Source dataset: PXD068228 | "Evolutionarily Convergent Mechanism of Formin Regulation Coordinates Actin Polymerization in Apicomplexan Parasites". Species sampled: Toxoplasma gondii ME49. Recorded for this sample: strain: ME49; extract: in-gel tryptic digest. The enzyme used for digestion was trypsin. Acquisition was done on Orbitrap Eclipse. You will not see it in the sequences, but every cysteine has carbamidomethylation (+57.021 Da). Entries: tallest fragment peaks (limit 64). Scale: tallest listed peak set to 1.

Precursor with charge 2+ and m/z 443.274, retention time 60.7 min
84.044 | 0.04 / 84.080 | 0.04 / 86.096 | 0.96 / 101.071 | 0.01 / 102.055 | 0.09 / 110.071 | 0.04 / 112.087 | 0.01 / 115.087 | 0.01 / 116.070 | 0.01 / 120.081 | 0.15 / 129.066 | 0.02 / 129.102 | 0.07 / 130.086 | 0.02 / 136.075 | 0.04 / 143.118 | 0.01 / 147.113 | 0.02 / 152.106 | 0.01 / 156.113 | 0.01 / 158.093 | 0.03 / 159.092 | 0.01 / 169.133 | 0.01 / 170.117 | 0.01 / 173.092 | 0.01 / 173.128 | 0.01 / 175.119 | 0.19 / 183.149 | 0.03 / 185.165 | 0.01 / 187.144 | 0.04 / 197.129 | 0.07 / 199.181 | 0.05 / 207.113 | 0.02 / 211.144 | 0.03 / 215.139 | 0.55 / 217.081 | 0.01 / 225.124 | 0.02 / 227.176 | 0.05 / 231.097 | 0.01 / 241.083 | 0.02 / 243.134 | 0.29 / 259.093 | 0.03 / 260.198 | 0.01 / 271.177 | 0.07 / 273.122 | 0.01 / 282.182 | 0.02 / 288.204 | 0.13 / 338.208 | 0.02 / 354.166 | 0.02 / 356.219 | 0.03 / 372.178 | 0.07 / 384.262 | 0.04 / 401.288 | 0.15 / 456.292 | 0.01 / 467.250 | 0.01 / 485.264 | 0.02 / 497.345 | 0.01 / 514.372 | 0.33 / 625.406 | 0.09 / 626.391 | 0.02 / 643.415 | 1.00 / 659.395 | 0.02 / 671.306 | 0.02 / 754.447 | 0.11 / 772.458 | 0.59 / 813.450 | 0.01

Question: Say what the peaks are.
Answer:
84.044,imm E-H2O
86.096,imm L/I
102.055,imm E
112.087,imm R-NH3
158.093,y1-NH3
175.119,y1
199.181,internal LL-CO
215.139,a2
225.124,b2-H2O
227.176,internal LL
231.097,internal EE-CO
241.083,internal EE-H2O
243.134,b2
259.093,internal EE
271.177,y2-NH3
288.204,y2
338.208,internal ELL-H2O
354.166,b3-H2O
356.219,internal ELL
372.178,b3
384.262,y3-NH3
401.288,y3
467.250,b4-H2O
485.264,b4
497.345,y4-NH3
514.372,y4
625.406,y5-H2O
626.391,y5-NH3
643.415,y5
754.447,y6-H2O
772.458,y6

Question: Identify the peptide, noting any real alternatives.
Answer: LEELLLR [98%]

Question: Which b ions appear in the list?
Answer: b2, b3 and b4.